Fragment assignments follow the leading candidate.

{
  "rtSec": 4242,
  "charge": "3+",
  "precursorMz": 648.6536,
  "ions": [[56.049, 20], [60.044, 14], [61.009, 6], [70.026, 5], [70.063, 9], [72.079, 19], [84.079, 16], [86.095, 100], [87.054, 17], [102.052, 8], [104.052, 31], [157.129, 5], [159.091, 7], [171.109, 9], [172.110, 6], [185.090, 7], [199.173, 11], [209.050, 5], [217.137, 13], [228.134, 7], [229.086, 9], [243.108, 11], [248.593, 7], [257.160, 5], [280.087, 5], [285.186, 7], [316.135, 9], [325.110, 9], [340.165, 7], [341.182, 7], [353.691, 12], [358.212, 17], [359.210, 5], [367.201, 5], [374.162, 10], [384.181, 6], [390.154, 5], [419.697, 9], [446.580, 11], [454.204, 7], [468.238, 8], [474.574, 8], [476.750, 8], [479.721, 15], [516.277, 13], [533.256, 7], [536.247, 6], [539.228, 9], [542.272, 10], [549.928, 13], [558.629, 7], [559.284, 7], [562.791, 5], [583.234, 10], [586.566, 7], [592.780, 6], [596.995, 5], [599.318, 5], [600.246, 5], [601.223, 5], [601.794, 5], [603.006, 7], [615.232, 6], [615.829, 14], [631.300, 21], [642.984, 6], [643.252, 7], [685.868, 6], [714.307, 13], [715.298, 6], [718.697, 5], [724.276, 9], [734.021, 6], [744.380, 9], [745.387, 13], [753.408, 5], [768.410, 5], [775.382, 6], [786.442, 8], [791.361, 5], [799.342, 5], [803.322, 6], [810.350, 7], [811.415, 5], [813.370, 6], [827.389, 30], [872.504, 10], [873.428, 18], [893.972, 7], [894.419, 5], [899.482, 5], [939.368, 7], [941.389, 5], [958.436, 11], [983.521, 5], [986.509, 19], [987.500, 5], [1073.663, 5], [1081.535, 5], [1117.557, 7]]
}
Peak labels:
m/z 358.212: y3
m/z 516.277: y5
m/z 631.300: y6
m/z 744.380: y7
m/z 873.428: y8
m/z 986.509: y9
m/z 1117.557: y10
m/z 559.284: y10 2+
m/z 615.829: y11 2+
m/z 243.108: b2
m/z 714.307: b7
m/z 827.389: b8
m/z 958.436: b9
m/z 341.182: y3-NH3
m/z 810.350: b8-NH3
m/z 941.389: b9-NH3
m/z 87.054: a1
m/z 642.984: p-NH3 3+
m/z 70.063: imm. P
m/z 72.079: imm. V
m/z 86.095: imm. L/I
m/z 104.052: imm. M
Peptide: NQADVDAIMLEIDGTPNK
Conf.: 99%
Formula: C81H134N22O31S | Explained intensity: 40% | Bond coverage: 9 of 17 | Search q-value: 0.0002 | Observed mass: 1942.939 Da

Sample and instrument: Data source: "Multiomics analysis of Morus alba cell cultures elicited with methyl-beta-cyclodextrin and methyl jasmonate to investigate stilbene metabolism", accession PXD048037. Organism: Morus alba. Sample details: material: suspension culture cells; extract: total protein, phenol extraction, tryptic digest. The protease here was trypsin. Instrument: 6550 iFunnel Q-TOF LC/MS, CID.